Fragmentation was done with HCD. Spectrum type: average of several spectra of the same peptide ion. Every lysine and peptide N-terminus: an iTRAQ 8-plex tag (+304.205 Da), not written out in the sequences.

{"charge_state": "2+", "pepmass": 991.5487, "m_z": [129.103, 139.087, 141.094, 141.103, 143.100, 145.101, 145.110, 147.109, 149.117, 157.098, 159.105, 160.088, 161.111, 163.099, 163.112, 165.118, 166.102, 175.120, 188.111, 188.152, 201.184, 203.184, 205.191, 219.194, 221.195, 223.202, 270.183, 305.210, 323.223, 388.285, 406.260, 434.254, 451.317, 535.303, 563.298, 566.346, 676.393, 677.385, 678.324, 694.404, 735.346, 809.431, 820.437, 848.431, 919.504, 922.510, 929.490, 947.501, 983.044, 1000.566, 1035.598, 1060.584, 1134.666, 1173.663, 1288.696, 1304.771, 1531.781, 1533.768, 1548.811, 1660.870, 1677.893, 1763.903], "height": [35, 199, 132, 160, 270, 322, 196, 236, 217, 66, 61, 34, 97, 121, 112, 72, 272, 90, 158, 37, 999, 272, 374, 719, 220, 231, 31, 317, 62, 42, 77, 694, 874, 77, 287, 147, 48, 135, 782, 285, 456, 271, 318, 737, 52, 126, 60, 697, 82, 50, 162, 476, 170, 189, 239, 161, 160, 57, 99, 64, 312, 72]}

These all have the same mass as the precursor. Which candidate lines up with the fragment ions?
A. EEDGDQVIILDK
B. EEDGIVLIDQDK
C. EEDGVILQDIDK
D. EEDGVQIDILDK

Answer: B
Counting the matched b and y ions gives 9 for A, 18 for B, 13 for C and 9 for D.

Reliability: confident, 99%
What each peak is: 451.317: y1, 678.324: b3, 848.431: b5, 947.501: b6, 434.254: b1, 1060.584: b7, 735.346: b4, 820.437: a5, 305.210: intact tag, 563.298: b2, 694.404: y3, 809.431: y4, 1288.696: b9, 1173.663: b8, 1134.666: y7, 1035.598: y6, 1304.771: y9, 1531.781: b11, 566.346: y2, 922.510: y5, 983.044: precursor-NH3²⁺, 535.303: a2, 406.260: a1, 929.490: b6-H2O, 919.504: a6, 676.393: y3-H2O, 270.183: int GIV